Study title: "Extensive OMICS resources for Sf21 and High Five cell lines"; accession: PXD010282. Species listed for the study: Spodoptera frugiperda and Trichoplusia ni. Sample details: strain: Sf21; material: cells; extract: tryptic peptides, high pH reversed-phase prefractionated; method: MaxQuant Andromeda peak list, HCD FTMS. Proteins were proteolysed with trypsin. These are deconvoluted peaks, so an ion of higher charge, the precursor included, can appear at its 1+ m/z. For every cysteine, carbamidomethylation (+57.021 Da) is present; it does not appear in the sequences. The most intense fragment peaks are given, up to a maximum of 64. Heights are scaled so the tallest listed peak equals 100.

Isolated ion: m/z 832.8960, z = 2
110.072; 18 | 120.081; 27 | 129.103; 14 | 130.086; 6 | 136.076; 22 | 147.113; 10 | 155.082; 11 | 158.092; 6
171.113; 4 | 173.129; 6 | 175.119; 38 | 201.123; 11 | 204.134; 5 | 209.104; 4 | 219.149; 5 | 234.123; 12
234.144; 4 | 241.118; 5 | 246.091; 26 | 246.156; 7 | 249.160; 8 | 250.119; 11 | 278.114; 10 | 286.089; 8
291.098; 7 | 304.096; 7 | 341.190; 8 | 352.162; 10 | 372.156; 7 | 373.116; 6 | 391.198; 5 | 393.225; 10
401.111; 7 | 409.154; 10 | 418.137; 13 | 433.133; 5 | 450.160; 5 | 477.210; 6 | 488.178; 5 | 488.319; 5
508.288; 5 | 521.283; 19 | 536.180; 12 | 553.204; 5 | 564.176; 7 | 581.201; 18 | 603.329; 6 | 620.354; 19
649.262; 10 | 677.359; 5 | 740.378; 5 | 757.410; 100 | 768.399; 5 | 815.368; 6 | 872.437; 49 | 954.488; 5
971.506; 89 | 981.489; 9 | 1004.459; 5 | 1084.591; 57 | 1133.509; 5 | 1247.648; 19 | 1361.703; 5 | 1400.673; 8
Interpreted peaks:
  175.119 y_1 +R
  246.156 y_2 +A
  393.225 y_3 +F
  521.283 y_4 +Q
  620.354 y_5 +V
  757.410 y_6 +H
  872.437 y_7 +D
  971.506 y_8 +V
  1084.591 y_9 +I
  1247.648 y_10 +Y
  1361.703 y_11 +N
  304.096 b_3 +GDM
  418.137 b_4 +N
  581.201 b_5 +Y
  158.092 y_1-NH3
  603.329 y_5-NH3
  740.378 y_6-NH3
  286.089 b_3-H2O
  401.111 b_4-NH3
  564.176 b_5-NH3
  553.204 a_5
  246.091 MN internal
  250.119 NY-CO internal
  278.114 NY internal
  352.162 VDH internal
  391.198 NYI internal
  409.154 MNY internal
  110.072 immonium H
  120.081 immonium F
  136.076 immonium Y
Candidates:
#1 GDMNYIVDHVQFAR (prob. 99%)
Modified residues: none; Formula: C73H109N21O22S; Calculated mass: 1663.7777 Da; Order taken from the database: G1-M3